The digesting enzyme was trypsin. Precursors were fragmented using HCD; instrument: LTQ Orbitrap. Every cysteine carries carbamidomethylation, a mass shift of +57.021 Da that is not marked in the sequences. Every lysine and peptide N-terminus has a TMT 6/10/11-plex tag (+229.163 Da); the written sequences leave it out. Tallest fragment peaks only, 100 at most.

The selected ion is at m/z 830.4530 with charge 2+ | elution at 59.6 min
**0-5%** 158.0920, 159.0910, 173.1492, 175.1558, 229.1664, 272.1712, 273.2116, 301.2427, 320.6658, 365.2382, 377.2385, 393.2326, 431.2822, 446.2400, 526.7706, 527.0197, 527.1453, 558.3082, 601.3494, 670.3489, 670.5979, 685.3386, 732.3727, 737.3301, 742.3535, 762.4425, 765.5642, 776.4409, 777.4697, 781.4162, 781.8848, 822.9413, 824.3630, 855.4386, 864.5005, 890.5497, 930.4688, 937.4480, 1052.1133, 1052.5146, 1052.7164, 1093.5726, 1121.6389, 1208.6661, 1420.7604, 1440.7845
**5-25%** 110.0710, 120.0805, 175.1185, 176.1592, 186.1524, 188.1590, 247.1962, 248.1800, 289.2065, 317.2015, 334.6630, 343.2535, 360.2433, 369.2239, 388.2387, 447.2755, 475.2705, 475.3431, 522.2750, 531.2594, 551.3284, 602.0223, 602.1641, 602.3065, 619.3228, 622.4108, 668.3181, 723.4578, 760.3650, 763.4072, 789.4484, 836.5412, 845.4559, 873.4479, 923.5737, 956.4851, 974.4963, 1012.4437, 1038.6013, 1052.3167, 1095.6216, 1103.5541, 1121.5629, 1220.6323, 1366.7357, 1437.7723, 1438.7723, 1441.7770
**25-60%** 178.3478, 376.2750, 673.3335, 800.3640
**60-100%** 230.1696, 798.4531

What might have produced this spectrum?
SASM[+15.9949]DSLTFVK - 0.99

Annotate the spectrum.
376.2750,y1
475.3431,y2
622.4108,y3
723.4578,y4
836.5412,y5
923.5737,y6
1038.6013,y7
317.2015,b1
388.2387,b2
475.2705,b3
737.3301,b5
824.3630,b6
937.4480,b7
1121.6389,y8-CH4SO
1208.6661,y9-CH4SO
558.3082,b4-CH4SO
673.3335,b5-CH4SO
760.3650,b6-CH4SO
873.4479,b7-CH4SO
974.4963,b8-CH4SO
1121.5629,b9-CH4SO
1220.6323,b10-CH4SO
289.2065,a1
360.2433,a2
447.2755,a3
798.4531,precursor-CH4SO^2+
120.0805,immonium F
230.1696,whole tag

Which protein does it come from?
Carnitine O-acetyltransferase (CRAT, P43155, Homo sapiens), residues 470 to 480.

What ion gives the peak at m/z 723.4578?
The peak at m/z 723.4578 belongs to y4, i.e. the last 4 residues (TFVK), charge 1+.

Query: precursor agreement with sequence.
Calculated m/z: 830.4550; error: -2.4 ppm.